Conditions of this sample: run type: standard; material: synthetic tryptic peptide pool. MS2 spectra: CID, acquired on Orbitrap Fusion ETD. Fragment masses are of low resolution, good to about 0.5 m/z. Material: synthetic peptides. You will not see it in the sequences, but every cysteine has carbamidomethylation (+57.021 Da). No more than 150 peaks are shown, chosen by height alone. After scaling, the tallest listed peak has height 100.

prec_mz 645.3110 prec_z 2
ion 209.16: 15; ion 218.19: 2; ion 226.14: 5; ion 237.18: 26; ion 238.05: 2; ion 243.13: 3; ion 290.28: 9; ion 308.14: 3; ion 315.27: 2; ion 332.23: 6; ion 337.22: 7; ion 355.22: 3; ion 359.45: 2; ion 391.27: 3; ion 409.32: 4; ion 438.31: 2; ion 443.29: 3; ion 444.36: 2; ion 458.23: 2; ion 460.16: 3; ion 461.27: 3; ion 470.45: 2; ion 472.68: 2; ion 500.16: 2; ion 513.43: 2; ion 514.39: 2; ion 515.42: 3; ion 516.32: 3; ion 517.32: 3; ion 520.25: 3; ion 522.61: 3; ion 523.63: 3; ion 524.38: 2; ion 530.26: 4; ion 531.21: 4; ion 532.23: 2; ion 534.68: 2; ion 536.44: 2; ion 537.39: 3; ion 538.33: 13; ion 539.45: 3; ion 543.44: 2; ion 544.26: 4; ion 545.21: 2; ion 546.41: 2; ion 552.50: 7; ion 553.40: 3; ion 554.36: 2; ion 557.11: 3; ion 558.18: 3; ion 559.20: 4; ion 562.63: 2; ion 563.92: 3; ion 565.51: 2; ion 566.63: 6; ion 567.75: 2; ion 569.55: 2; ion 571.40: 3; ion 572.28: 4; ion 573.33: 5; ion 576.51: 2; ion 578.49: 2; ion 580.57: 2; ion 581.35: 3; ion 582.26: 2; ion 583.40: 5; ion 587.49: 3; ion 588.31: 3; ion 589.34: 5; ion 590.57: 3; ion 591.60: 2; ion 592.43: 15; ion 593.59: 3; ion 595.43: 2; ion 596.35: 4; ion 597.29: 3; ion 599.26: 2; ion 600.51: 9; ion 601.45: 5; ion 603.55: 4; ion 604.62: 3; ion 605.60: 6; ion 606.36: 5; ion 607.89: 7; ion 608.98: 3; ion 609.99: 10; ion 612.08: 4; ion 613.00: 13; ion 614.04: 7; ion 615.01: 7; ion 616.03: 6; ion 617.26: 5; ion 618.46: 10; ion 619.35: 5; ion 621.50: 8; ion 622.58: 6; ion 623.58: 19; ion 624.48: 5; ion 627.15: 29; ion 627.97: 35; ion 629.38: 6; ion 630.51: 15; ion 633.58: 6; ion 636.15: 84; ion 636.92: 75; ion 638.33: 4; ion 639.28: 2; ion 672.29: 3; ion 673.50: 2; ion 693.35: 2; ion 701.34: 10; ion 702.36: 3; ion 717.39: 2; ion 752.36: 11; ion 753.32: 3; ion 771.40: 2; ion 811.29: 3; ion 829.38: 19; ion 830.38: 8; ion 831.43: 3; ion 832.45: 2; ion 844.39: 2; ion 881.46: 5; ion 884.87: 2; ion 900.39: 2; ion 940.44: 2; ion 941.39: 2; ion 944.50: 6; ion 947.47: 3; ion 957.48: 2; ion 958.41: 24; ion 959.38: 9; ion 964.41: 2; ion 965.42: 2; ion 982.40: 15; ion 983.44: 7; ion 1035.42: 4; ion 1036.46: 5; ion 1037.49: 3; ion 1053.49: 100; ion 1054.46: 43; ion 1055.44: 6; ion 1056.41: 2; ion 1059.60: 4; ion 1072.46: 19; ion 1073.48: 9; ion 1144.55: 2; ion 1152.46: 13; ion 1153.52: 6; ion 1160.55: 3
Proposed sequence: HVATEYQENKA 0.99
Chemical formula: C55H84N16O20
Monoisotopic mass: 1288.6048 Da
Error: +2.1 ppm
Bonds covered: 9 of 10
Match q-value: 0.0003
Observed mass: 1288.607 Da
Order not shown by the fragments: K10-A11
Fragment assignments: a2 at 209.16; y2 at 218.19; b2 at 237.18; b3-H2O at 290.28; b3 at 308.14; y3 at 332.23; b4-H2O at 391.27; b4 at 409.32; y4 at 461.27; b5-H2O at 520.25; b5 at 538.33; b5 iso1 at 539.45; y5-NH3 at 572.28; y5 at 589.34; parent-H2O++ at 636.15; b6 at 701.34; b6 iso1 at 702.36; y6 at 752.36; y6 iso1 at 753.32; b7 at 829.38; b7 iso1 at 830.38; y7 at 881.46; b8-H2O at 940.44; b8 at 958.41; b8 iso1 at 959.38; y8-H2O at 964.41; y8-NH3 at 965.42; y8 at 982.40; y8 iso1 at 983.44; y9-H2O at 1035.42; y9-NH3 at 1036.46; y9-NH3 iso1 at 1037.49; y9 at 1053.49; y9 iso1 at 1054.46; b9 at 1072.46; b9 iso1 at 1073.48; y10 at 1152.46; y10 iso1 at 1153.52